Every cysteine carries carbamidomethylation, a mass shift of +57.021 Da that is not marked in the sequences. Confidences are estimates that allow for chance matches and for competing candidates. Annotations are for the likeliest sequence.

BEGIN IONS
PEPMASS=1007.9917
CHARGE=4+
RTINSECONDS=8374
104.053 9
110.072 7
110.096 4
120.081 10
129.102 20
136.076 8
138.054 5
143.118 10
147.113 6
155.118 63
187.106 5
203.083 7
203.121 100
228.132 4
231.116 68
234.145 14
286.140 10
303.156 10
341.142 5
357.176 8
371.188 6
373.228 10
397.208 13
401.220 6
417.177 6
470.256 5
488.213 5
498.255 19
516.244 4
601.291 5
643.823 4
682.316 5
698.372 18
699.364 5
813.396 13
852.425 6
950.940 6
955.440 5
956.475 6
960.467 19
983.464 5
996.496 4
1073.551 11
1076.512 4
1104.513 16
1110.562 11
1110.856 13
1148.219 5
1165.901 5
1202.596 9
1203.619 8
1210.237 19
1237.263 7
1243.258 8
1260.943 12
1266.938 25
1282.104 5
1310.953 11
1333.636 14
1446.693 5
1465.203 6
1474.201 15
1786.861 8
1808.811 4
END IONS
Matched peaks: no assignments
Peptide: none found
Precursor neutral mass: 4027.938 Da

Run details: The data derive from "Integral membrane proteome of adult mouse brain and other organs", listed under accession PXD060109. The biological material was derived from Mus musculus. Recorded for this sample: genotype: wild type; material: intestine; extract: integral membrane fraction (carbonate-extracted); time: adult. The digest was prepared with trypsin.